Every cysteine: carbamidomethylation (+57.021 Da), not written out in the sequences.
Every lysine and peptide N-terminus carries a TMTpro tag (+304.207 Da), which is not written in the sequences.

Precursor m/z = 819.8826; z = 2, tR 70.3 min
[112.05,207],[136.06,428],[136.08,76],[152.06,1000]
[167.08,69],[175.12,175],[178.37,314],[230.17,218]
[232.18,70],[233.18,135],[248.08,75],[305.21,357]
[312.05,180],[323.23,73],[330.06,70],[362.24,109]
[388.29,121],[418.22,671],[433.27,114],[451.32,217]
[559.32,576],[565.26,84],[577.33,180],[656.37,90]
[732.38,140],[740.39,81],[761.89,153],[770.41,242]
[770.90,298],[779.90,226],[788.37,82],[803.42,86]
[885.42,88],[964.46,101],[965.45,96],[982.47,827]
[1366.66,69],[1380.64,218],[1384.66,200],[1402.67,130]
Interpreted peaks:
175.12: y1 +R
418.22: y3 +WG
788.37: y7
885.42: y8 +P
982.47: y9 +P
362.24: b1 +G
433.27: b2 +A
964.46: y9-H2O
965.45: y9-NH3
559.32: b4-H3PO4
656.37: b5-H3PO4
1366.66: b12-H3PO4
770.90: precursor-H3PO4++
565.26: int(PPPASD)
305.21: cleaved tag
Matches:
  GAGS(ph)PPPASDWGR (99%)
Mods: phosphorylation on S4
Molecular formula: C62[13C]7H105N18[15N]2O24P
Precursor mass error: -1.1 ppm
Share of listed intensity explained: 43%
Bond coverage: 7 of 12
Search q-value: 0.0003
Species: Mus musculus
Stretches of unproven order: G3-S4, P7-D10, W11-G12

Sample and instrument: The sample originates from Mus musculus. Sample details: material: pancreas tissue; extract: phosphopeptide enrichment (Fe-NTA). Digestion protease: trypsin. Spectra from Orbitrap Fusion Lumos, fragmentation method HCD.